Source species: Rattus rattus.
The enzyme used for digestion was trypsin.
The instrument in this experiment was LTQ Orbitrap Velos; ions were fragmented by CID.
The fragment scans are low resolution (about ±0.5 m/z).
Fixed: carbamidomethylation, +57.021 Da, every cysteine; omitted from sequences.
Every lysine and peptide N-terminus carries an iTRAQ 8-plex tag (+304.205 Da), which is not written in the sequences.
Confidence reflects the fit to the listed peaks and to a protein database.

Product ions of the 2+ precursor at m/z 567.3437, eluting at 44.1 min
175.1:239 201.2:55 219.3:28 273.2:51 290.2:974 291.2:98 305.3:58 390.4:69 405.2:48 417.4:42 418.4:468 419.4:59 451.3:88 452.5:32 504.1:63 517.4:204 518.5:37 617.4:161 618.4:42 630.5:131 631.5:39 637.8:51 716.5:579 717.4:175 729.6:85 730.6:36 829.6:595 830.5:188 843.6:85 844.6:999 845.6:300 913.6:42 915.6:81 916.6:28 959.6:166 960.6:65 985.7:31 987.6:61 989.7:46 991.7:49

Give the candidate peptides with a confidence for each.
IVLVDDR (98%)

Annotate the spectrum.
y1 (175.1); y2-NH3 (273.2); y2 (290.2); a1 (390.4); y3 (405.2); b1 (418.4); b1+i (419.4); b2 (517.4); b2+i (518.5); y5 (617.4); y5+i (618.4); b3 (630.5); b3+i (631.5); y6 (716.5); y6+i (717.4); b4 (729.6); b4+i (730.6); b5 (844.6); b5+i (845.6); b6 (959.6); b6+i (960.6)

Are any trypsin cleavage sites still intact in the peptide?
No missed cleavages.

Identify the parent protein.
Phosphoribosylformylglycinamidine synthase (Pfas, D4AB17, Rattus norvegicus), residues 598 to 604.